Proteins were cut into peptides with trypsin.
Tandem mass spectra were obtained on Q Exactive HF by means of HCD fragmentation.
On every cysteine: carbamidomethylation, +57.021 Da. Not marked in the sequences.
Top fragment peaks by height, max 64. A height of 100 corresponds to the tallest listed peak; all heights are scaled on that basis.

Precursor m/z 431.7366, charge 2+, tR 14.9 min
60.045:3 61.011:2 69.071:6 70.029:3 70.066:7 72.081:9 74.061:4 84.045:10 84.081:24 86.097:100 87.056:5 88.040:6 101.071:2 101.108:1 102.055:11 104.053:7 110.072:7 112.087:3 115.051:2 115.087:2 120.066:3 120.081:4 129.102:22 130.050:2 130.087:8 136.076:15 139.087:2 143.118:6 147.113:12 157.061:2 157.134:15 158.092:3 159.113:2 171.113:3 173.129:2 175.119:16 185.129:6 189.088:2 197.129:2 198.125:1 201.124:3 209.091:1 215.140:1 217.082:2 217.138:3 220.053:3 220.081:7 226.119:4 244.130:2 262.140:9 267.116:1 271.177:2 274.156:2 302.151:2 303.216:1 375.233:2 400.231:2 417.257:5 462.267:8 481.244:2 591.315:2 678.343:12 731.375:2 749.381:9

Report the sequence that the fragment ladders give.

The precursor has m/z 431.7366 and charge 2+, which gives a neutral mass of 861.459 Da.

y series read C-terminus first; origin at water plus a proton (19.018):
y1 175.119: +156.101 = R
y3 375.233: +200.114 = a gap that fits L/I + S, or T + V (order open)
y4 462.267: +87.034 = S
y5 591.315: +129.048 = E
y6 678.343: +87.028 = S
y7 749.381: +71.038 = A
Step from the last y ion to MH+: 113.08 = L/I

These steps get as far as LASES[200.114]R, leaving the gaps open. L stands for leucine or isoleucine, which have the same mass.

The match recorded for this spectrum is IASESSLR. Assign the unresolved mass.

200.114: SL, 200.116 by calculation
Peptide mass: 861.456 Da (calculated).

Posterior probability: 99%
Labelled peaks: imm. S (60.045) | imm. E-H2O (84.045) | imm. L/I (86.097) | imm. E (102.055) | imm. R-NH3 (112.087) | a2 (157.134) | y1-NH3 (158.092) | internal SL-CO (173.129) | y1 (175.119) | b2 (185.129) | internal SE-CO (189.088) | internal SL (201.124) | internal SE (217.082) | y2-NH3 (271.177) | y3 (375.233) | y4 (462.267) | y5 (591.315) | y6 (678.343) | y7-H2O (731.375) | y7 (749.381)